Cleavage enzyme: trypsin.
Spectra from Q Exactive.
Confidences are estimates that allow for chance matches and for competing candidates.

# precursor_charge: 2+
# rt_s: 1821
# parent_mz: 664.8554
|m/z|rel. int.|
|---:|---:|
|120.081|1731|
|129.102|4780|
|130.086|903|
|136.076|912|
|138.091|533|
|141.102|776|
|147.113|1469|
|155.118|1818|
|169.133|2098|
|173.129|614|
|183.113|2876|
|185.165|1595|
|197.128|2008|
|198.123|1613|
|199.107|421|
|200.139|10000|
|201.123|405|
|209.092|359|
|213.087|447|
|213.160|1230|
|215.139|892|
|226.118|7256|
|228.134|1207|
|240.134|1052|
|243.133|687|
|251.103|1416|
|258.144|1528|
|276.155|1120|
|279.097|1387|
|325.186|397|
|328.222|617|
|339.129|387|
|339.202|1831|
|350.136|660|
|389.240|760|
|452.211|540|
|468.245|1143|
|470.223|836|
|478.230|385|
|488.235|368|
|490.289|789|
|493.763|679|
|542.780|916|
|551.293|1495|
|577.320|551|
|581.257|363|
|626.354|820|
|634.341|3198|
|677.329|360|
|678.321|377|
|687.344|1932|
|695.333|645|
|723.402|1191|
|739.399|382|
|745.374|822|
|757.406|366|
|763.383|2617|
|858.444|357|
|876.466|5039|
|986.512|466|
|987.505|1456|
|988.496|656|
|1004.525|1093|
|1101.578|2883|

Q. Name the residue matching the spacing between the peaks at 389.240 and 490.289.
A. The gap amounts to 101.049; the matching residue is threonine (T) at residue mass 101.048.

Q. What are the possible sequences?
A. NLPQLEGSTLEK
Probability correct: 0.90
Other candidates: NLPQLEGSTIEK, probability 0.10
The I/L forms fit the peaks equally well.

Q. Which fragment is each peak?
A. y1-H2O (129.10), y1-NH3 (130.09), y1 (147.11), internal-TL-H2O (197.13), internal-PQ-CO (198.12), a2 (200.14), internal-TL (215.14), internal-PQ (226.12), b2 (228.13), internal-LE (243.13), y2-H2O (258.14), y2 (276.16), b3 (325.19), internal-LPQ (339.20), y3 (389.24), internal-PQLE (468.25), y4 (490.29), y9-H2O++ (493.76), y10-NH3++ (542.78), y10++ (551.29), y5 (577.32), y6 (634.34), y7-H2O (745.37), y7 (763.38), y8 (876.47), y9-H2O (986.51), y9-NH3 (987.51), y9 (1004.53), y10 (1101.58)

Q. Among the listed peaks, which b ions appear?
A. b2 and b3.

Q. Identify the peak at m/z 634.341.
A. m/z 634.341 represents y6, namely the last 6 residues (GSTLEK), charge 1+.

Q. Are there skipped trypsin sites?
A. None present.

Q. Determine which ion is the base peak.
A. That's a2 at m/z 200.139, in other words the first 2 residues (NL), charge 1+, minus CO.